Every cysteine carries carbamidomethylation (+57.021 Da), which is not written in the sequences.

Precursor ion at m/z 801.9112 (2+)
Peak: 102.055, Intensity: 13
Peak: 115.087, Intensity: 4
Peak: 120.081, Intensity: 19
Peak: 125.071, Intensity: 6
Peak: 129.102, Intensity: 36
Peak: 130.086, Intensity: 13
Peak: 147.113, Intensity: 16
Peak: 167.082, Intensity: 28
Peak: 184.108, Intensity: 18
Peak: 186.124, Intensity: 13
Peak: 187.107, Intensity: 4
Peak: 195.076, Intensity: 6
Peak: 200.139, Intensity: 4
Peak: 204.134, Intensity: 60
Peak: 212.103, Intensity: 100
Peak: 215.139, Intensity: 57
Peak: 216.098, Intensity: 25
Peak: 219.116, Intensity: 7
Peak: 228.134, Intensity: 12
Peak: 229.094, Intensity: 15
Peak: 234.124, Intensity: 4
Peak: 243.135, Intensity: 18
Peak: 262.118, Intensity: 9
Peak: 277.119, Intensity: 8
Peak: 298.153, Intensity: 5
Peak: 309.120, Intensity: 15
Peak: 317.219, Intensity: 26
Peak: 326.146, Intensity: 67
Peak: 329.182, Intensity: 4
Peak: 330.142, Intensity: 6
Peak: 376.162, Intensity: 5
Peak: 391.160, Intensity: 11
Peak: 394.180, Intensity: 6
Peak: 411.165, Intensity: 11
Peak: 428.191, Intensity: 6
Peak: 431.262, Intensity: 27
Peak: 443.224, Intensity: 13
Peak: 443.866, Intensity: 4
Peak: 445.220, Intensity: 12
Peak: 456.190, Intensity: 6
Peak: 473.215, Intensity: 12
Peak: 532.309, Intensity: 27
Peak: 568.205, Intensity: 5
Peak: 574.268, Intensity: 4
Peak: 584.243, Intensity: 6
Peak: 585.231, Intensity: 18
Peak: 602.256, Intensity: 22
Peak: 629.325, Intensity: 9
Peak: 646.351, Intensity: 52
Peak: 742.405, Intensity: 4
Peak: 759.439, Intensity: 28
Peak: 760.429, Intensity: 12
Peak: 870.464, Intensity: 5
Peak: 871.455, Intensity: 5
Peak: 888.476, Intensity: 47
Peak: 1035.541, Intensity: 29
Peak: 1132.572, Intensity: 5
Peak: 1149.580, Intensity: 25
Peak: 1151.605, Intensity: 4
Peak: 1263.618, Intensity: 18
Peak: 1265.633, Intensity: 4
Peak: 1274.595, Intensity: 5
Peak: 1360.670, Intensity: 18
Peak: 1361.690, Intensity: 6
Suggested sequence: LEPNNFEINTNLGK
Confidence in the match: 99%
Also possible: none in contention
Modifications: none
Formula: C70H111N19O24
Calculated monoisotopic mass: 1601.8049 Da
Error: +1.8 ppm
Backbone bonds with an ion: 12 of 13
Peak labels:
  212.103 internal-PN
  326.146 internal-PNN
  204.134 y2
  215.139 a2
  646.351 y6
  888.476 y8
  129.102 y1-H2O
  1035.541 y9
  759.439 y7
  532.309 y5
  431.262 y4
  317.219 y3
  1149.580 y10
  216.098 internal-NT
  602.256 internal-PNNFE
  120.081 immonium F
  1360.670 y12
  184.108 internal-PN-CO
  1263.618 y11
  243.135 b2
  147.113 y1
  229.094 internal-NN
  443.224 internal-INTN
  186.124 y2-H2O
  130.086 y1-NH3
  102.055 immonium E
  473.215 internal-PNNF
  228.134 internal-IN
  391.160 internal-NFE
  629.325 y6-NH3
  262.118 internal-NF
  277.119 internal-FE
  330.142 internal-NTN
  870.464 y8-H2O
  871.455 y8-NH3
  1132.572 y10-NH3
  376.162 internal-NNF
  200.139 internal-IN-CO
  329.182 internal-INT
  742.405 y7-NH3
  234.124 internal-NF-CO
  187.107 y2-NH3

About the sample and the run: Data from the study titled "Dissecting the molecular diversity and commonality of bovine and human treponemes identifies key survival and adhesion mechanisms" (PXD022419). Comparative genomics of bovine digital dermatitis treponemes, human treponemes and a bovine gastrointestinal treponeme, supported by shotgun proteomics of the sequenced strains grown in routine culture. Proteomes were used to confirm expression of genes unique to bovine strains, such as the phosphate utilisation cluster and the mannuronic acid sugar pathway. Sample details: material: cell pellet. For digestion, trypsin was used. Instrument = Q Exactive.